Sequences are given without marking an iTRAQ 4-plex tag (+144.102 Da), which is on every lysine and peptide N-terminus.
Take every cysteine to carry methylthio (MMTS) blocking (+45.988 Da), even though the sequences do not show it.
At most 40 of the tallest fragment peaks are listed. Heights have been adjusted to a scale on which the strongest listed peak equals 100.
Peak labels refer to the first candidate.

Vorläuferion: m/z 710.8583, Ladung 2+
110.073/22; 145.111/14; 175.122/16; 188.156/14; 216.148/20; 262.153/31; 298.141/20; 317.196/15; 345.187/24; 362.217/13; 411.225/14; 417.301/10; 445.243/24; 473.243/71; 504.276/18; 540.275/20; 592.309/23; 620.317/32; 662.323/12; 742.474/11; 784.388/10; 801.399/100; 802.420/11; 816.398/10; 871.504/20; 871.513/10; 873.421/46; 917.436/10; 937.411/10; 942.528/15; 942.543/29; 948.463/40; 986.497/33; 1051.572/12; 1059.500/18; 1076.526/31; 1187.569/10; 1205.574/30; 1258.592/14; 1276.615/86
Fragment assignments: {"175.122": "y1", "216.148": "b1", "262.153": "y2", "317.196": "a2", "345.187": "b2", "411.225": "internal PAEL", "473.243": "b3", "504.276": "y4", "620.317": "b4", "784.388": "y7-NH3", "801.399": "y7", "917.436": "b7", "948.463": "y8", "1059.500": "y9-NH3", "1076.526": "y9", "1187.569": "y10-H2O", "1205.574": "y10"}
Proposed peptides: {"AEQFPAELESR": "confident, 99%"}
Modifications: only the fixed ones | Theoretical neutral mass: 1419.7116 Da | Precursor error: -6.7 ppm | Bond coverage: 7 of 10 | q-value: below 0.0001 | Precursor neutral mass: 1419.702 Da | Residues whose order the peaks leave open: P5-E7, L8-E9

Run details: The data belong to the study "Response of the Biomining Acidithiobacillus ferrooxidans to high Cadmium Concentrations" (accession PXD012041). The biological source of the sample is Acidithiobacillus ferrooxidans ATCC 53993. Conditions of this sample: strain: ATCC 53993; material: cells; itraq mix: control (114), adapted to 100 mM CdSO4 (115), 60 min shock in 75 mM CdSO4 (116). The digestion used trypsin. Analysis was carried out on TripleTOF 5600.